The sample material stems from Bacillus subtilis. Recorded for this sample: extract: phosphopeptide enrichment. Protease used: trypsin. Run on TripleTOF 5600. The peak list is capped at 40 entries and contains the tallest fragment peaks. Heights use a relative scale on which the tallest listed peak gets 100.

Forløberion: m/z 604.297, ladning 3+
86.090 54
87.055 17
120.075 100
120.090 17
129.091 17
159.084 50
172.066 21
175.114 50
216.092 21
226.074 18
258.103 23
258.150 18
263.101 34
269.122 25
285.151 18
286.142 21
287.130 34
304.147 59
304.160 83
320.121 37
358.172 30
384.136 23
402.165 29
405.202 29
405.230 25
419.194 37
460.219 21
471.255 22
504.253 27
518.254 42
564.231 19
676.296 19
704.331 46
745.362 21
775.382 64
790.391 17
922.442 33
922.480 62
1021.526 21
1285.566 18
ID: FDGIATNAVFAWVDER, 99%
Molecular formula: C83H119N21O25
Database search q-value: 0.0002
Protein: Protein IolH (iolH, P42418)
Observed mass: 1809.869 Da
Order taken from the database: F1-D2, I4-A5, T6-A8, E15-R16
Peak assignments:
304.160 → y2
775.382 → y6
704.331 → y5
518.254 → y4
320.121 → b3
419.194 → y3
263.101 → b2
287.130 → y2-NH3
922.442 → y7
358.172 → internal ATNA
402.165 → y3-NH3
504.253 → b5
1021.526 → y8
87.055 → immonium N